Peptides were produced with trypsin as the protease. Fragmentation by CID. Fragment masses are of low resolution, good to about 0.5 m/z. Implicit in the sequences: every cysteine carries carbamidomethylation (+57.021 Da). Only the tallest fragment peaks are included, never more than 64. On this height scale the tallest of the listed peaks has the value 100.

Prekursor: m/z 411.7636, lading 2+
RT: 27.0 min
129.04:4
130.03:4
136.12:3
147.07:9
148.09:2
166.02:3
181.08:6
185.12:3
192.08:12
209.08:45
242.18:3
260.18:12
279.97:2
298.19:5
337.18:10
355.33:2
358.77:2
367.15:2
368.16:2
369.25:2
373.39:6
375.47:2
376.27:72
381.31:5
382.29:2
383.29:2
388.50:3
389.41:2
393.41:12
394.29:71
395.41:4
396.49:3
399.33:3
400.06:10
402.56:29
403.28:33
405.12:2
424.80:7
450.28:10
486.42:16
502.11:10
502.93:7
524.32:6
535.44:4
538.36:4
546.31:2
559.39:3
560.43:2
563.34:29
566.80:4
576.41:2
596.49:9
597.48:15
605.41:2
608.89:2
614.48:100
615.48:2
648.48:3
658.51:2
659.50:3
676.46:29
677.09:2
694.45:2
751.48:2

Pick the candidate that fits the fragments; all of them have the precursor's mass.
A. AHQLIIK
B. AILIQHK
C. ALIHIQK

Pick A, AHQLIIK. Matched b and y ions by option: 12 for A, 6 for B and 7 for C.

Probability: 0.99
Peaks accounted for: {"y1-H2O": 129.04, "y1": 147.07, "a2": 181.08, "b2-NH3": 192.08, "b2": 209.08, "y2-H2O": 242.18, "y2": 260.18, "b3": 337.18, "y3-H2O": 355.33, "y3": 373.39, "y6^2": 376.27, "precursor-H2O^2": 402.56, "b4": 450.28, "y4": 486.42, "b5": 563.34, "y5-NH3": 597.48, "y5": 614.48, "y5 M+1": 615.48, "a6": 648.48, "b6-H2O": 658.51, "b6-NH3": 659.50, "b6": 676.46}